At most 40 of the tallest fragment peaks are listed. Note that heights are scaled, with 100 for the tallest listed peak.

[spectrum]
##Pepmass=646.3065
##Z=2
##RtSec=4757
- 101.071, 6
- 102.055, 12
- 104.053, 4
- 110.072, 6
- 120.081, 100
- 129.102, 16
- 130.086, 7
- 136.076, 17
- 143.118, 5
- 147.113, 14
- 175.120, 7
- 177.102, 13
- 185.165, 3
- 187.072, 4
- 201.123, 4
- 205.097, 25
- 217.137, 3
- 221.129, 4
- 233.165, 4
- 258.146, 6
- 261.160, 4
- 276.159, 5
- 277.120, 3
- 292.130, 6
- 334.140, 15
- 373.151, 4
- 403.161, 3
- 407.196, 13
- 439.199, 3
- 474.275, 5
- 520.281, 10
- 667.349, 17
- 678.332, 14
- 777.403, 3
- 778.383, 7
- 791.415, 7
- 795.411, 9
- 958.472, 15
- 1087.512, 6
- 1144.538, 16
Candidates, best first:
- FGEYQFLMEK	99%
Modifications: none | Molecular formula: C61H86N12O17S | Monoisotopic mass: 1290.5955 Da | Matched intensity: 84% | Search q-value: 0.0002 | From protein: TRAF-interacting protein with FHA domain-containing protein A (TIFA, Q96CG3) | Residues: 119-128 | Taxon: Homo sapiens
Peak identities:
| m/z | ion |
|---|---|
| 120.081 | immonium F |
| 205.097 | b2 |
| 667.349 | y5 |
| 136.076 | immonium Y |
| 129.102 | y1-H2O |
| 1144.538 | y9 |
| 958.472 | y7 |
| 334.140 | b3 |
| 147.113 | y1 |
| 177.102 | a2 |
| 407.196 | y3 |
| 102.055 | immonium E |
| 520.281 | y4 |
| 795.411 | y6 |
| 130.086 | y1-NH3 |
| 778.383 | y6-NH3 |
| 258.146 | y2-H2O |
| 292.130 | internal YQ |
| 1087.512 | y8 |
| 101.071 | immonium Q |
| 276.159 | y2 |
| 261.160 | internal FL |
| 187.072 | internal GE |
| 104.053 | immonium M |
| 233.165 | internal FL-CO |
| 439.199 | internal YQF |
| 777.403 | y6-H2O |

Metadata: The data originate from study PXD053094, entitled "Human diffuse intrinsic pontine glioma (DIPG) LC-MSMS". organism=Homo sapiens. Sample conditions: material: anti-Flag immunoprecipitate from whole-cell lysate; extract: Flag affinity pull-down, SDS-PAGE gel bands. Protein digestion was performed with trypsin. Run on Q Exactive HF, fragmented with HCD.